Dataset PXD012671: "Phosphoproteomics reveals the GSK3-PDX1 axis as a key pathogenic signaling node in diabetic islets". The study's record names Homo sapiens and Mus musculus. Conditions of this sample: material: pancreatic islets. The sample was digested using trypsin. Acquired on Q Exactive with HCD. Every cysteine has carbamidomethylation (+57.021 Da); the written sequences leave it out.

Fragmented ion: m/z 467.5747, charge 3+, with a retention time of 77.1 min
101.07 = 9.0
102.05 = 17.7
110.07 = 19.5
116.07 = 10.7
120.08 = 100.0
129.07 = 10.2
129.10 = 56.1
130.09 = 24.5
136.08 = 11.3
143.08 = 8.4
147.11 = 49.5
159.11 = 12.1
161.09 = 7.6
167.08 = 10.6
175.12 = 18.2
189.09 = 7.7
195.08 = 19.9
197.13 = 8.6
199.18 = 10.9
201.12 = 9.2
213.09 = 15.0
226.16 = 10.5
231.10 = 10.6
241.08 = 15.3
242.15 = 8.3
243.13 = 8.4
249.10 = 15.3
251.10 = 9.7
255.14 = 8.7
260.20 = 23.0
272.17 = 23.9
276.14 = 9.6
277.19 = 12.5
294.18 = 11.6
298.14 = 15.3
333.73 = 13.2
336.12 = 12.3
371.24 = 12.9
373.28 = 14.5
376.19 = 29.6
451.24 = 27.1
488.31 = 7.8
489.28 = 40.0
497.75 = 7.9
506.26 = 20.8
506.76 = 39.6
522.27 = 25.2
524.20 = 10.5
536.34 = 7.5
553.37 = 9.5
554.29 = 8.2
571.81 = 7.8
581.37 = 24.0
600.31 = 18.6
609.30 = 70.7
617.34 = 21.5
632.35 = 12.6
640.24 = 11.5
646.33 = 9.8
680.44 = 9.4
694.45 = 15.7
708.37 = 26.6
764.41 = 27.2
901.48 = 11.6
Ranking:
- EELQHEFDLLK (0.99)
Modifications: none; Molecular formula: C63H97N15O21; Theoretical neutral mass: 1399.6983 Da; Precursor error: +2.8 ppm; Share of listed intensity explained: 41%; Bonds covered: 7 of 10; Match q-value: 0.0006; Taxon: Homo sapiens
Assignments:
* 147.11 = y1
* 260.20 = y2
* 373.28 = y3
* 488.31 = y4
* 764.41 = y6
* 901.48 = y7
* 451.24 = y7++
* 571.81 = y9++
* 129.10 = y1-H2O
* 130.09 = y1-NH3
* 506.26 = y8-H2O++
* 506.76 = y8-NH3++
* 241.08 = b2-H2O
* 102.05 = a1
* 231.10 = a2
* 101.07 = imm Q
* 110.07 = imm H
* 120.08 = imm F